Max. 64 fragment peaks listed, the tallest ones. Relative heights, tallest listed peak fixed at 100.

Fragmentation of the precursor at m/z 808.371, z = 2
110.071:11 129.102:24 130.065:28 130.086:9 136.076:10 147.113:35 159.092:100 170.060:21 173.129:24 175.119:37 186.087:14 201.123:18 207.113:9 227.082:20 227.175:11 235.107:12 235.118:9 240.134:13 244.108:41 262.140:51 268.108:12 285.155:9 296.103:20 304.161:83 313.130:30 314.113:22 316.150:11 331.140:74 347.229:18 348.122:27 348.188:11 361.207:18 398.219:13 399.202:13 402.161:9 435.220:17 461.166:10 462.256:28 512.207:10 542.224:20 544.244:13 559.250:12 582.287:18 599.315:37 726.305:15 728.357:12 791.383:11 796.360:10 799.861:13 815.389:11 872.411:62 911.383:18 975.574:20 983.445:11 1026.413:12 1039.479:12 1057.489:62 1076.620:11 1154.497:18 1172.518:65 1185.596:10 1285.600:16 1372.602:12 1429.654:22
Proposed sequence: WGSLDGQGSEHTVDK
Confidence in the match: very strong
Runners-up: none found
Chemical formula: C68H102N20O26
Intensity explained: 58%
Protein: Carbonic anhydrase 2 (CA2, P00918)
Residues: 97-111
Species: Homo sapiens
Order not shown by the fragments: G6-Q7
Fragment matches: 110.071 = imm H, 129.102 = y1-H2O, 130.086 = y1-NH3, 147.113 = y1, 159.092 = imm W, 173.129 = int SL-CO, 186.087 = int GQ, 201.123 = int SL, 244.108 = b2, 262.140 = y2, 313.130 = b3-H2O, 316.150 = int SLD, 331.140 = b3, 361.207 = y3, 402.161 = int QGSE, 462.256 = y4, 559.250 = b5, 582.287 = y5-NH3, 599.315 = y5, 728.357 = y6, 799.861 = precursor-NH3++, 815.389 = y7, 872.411 = y8, 983.445 = y9-NH3, 1039.479 = y10-H2O, 1057.489 = y10, 1172.518 = y11, 1285.600 = y12, 1429.654 = y14

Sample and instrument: Taxonomy: Homo sapiens. Sample conditions: clinical group: histologically normal; time: adult; material: retina; extract: basic reversed-phase peptide fractionation; method: basic reversed-phase fractionation, LTQ Orbitrap Elite; fraction: 24. Frag. method: HCD.